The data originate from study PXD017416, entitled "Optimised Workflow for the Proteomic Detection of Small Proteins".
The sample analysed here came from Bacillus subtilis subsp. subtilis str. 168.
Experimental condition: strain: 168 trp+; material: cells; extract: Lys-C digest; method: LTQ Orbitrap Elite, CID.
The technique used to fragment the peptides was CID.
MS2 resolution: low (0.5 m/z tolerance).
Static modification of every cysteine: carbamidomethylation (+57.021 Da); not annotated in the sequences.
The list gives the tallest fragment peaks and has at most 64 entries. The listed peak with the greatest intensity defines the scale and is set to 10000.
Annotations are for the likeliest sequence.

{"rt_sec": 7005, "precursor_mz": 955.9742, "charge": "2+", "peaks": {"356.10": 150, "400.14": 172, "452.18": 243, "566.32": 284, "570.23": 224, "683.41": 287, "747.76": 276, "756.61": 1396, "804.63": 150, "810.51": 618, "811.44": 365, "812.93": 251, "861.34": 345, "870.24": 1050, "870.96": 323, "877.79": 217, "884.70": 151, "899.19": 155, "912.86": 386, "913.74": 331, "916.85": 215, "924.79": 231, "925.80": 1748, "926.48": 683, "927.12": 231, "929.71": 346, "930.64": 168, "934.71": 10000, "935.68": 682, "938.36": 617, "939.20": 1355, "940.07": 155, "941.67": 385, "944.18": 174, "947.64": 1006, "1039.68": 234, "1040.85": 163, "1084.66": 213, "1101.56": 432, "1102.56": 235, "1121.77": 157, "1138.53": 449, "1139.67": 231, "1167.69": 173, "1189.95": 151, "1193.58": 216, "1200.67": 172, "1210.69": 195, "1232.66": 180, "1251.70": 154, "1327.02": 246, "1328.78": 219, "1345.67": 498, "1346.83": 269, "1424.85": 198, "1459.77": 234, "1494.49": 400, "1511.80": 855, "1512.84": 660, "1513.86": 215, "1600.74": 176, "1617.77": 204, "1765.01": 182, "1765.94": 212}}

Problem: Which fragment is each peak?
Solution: 452.18 (y4) | 566.32 (y5) | 810.51 (y7) | 1138.53 (y10) | 1511.80 (y13) | 756.61 (y13^2+) | 812.93 (y14^2+) | 870.24 (y15^2+) | 1101.56 (b9) | 1232.66 (b10) | 1345.67 (b11) | 1459.77 (b12) | 1617.77 (b14) | 1084.66 (b9-NH3) | 1328.78 (b11-NH3) | 1600.74 (b14-NH3) | 811.44 (y7 13C) | 1102.56 (b9 13C) | 1139.67 (y10 13C) | 1346.83 (b11 13C) | 1512.84 (y13 13C)

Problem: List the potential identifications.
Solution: [Carbamyl]-ENLPYLGRDMINGTFK (confidence 0.85); else something unlisted (confidence 0.15)